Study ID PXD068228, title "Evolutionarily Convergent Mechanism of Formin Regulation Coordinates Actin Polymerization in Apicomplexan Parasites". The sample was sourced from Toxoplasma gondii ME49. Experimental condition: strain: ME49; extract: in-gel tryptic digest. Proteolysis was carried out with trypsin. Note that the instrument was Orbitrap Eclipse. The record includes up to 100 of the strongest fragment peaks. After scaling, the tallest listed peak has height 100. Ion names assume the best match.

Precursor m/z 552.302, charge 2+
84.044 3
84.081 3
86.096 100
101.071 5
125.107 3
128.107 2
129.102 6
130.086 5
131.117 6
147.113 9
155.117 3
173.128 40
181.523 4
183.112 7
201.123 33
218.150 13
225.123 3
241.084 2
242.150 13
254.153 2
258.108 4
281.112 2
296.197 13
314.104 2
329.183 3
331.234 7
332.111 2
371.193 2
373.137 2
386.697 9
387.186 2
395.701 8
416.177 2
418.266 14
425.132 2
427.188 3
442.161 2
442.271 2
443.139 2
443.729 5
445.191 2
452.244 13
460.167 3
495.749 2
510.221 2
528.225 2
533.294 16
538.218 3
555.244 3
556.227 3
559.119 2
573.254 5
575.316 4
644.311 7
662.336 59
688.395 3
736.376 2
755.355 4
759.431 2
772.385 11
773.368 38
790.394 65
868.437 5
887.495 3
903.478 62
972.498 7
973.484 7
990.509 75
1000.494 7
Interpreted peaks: 84.044 = immonium E-H2O; 84.081 = immonium K-NH3; 86.096 = immonium L/I; 101.071 = immonium Q; 129.102 = y_1-H2O; 130.086 = y_1-NH3; 147.113 = y_1; 173.128 = a_2; 183.112 = b_2-H2O; 201.123 = b_2; 218.150 = y_2; 242.150 = int(LQ); 258.108 = int(QE); 296.197 = b_3-H2O; 329.183 = int(SLQ); 331.234 = y_3; 332.111 = int(EDS); 371.193 = int(LQE); 373.137 = int(QED); 386.697 = y_7-H2O²⁺; 387.186 = y_7-NH3²⁺; 395.701 = y_7²⁺; 418.266 = y_4; 442.271 = b_4; 443.729 = y_8-NH3²⁺; 445.191 = int(EDSI); 452.244 = y_8²⁺; 460.167 = int(QEDS); 533.294 = y_5; 662.336 = y_6; 755.355 = b_7-H2O; 772.385 = y_7-H2O; 773.368 = b_7; 790.394 = y_7; 868.437 = b_8-H2O; 903.478 = y_8; 972.498 = y_9-H2O; 973.484 = y_9-NH3; 990.509 = y_9
Interpretation: LSLQEDSIAK
P(correct): 99%
PTMs: none | Calculated monoisotopic mass: 1102.5870 Da | Share of listed intensity explained: 88% | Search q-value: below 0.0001 | Protein match: Small ribosomal subunit protein uS2 (Q8MPF7) | Location: 9-18 | Species: Toxoplasma gondii | Observed mass: 1102.589 Da | Residues the ladder does not order: none